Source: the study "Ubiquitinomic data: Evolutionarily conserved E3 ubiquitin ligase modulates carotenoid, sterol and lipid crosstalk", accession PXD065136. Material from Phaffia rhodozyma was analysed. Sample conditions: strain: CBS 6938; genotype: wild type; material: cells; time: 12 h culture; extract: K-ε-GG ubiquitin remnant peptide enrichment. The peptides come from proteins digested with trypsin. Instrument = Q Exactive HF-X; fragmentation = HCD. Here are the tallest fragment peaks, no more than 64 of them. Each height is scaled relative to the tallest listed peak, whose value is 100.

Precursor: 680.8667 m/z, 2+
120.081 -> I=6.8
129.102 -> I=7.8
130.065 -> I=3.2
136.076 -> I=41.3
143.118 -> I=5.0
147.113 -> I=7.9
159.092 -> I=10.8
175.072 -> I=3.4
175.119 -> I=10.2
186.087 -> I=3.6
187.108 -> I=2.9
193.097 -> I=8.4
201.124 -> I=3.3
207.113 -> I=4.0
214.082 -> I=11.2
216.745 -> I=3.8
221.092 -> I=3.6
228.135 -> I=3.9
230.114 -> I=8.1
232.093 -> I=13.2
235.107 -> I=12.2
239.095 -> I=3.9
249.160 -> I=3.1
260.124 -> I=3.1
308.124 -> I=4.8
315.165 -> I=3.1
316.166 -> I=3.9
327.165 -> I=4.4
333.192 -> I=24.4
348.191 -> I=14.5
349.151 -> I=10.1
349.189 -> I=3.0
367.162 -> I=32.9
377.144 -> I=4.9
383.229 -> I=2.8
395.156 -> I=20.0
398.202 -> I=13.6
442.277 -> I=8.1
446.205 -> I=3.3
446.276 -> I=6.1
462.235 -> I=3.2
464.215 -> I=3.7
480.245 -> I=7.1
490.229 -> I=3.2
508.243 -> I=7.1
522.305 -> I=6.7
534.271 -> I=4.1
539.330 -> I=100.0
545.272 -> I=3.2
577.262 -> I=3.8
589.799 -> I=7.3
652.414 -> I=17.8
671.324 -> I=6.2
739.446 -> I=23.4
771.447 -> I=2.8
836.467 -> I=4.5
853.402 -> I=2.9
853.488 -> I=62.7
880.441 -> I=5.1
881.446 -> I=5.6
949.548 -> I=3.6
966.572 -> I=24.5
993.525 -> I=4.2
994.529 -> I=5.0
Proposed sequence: SSGYINSLPPAVR 0.99
Modified residues: none
Elemental formula: C60H97N17O19
Precursor mass error: +3.1 ppm
Bonds covered: 9 of 12
From protein: Nucleosome assembly protein (A0A0F7SVD0)
Species: Phaffia rhodozyma
Measured neutral mass: 1359.719 Da
Fragment ions:
136.076  Imm-Y
175.072  b2
175.119  y1
193.097  internal GY-CO
201.124  internal SL
214.082  b3-H2O
221.092  internal GY
228.135  internal IN
232.093  b3
308.124  internal SGY
315.165  internal INS
367.162  a4
377.144  b4-H2O
395.156  b4
442.277  y4
480.245  a5
490.229  b5-H2O
508.243  b5
522.305  y5-NH3
539.330  y5
652.414  y6
739.446  y7
836.467  y8-NH3
853.488  y8
949.548  y9-NH3
966.572  y9